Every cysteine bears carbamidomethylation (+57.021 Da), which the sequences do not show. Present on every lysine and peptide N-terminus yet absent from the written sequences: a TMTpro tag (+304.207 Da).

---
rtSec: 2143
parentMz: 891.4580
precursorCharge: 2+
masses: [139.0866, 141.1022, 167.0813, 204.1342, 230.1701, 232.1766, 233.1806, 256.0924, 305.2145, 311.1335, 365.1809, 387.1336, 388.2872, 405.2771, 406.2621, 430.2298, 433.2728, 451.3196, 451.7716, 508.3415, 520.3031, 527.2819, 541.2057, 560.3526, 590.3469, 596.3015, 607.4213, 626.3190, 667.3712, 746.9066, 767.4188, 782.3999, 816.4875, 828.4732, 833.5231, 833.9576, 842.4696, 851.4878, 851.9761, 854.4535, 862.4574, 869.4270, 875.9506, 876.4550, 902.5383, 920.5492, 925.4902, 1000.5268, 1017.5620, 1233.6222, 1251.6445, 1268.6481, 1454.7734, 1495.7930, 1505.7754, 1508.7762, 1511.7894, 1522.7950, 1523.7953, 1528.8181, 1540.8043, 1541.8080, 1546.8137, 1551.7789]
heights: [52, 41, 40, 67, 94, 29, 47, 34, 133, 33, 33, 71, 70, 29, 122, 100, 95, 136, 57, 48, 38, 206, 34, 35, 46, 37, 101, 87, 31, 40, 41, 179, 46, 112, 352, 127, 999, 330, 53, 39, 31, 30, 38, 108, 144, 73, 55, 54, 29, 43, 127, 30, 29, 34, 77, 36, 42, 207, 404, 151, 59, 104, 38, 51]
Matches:
1. QSFDS[Phospho]PERK, probability 0.99
Molecular formula: C62[13C]14H123N16[15N]4O26P
Monoisotopic mass: 1780.9006 Da
Share of listed intensity explained: 39%
From protein: RNA-binding protein 6 (RBM6, P78332)
Protein positions: 1021-1029
Organism: Homo sapiens
Measured neutral mass: 1780.901 Da
Cleavage: one end was not made by the enzyme
Order taken from the database: P6-E7
Fragment ions:
m/z 842.47: precursor-H3PO4++
m/z 833.52: y4+
m/z 782.40: b4+
m/z 902.54: y5-H3PO4+
m/z 451.32: y1+
m/z 305.21: whole tag
m/z 607.42: y2+
m/z 433.27: b1+
m/z 451.77: y5-H3PO4++
m/z 1000.53: y5+
m/z 816.49: y4-NH3+
m/z 1233.62: b8-H3PO4+
m/z 520.30: b2+
m/z 667.37: b3+
m/z 1017.56: y6-H3PO4+
m/z 405.28: a1+

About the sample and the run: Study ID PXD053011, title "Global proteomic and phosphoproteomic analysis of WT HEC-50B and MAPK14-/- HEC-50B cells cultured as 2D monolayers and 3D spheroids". Sample source (organism): Homo sapiens. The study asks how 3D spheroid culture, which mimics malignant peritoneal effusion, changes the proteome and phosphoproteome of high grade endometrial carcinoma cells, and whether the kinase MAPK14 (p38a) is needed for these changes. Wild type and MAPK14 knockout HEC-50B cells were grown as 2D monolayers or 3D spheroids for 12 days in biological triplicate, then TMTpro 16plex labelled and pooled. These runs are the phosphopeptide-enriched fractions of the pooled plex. CSK lysis, reduction/alkylation, LysC/trypsin digestion, TMTpro 16plex labelling, pooling, high pH reversed-phase fractionation, Fe-NTA phosphopeptide enrichment; nanoLC on Aurora C18, 100 min gradient, Orbitrap Exploris 480 turboTMTpro, HCD. Sample conditions: strain: HEC-50B; material: cells; time: 12 days culture; extract: phosphopeptides (Fe-NTA enrichment); mixed conditions: wild type and MAPK14 knockout, 2D monolayer and 3D spheroid; fraction: 2. The protease here was trypsin. Peptides were fragmented with HCD and the spectra were recorded on Orbitrap Exploris 480.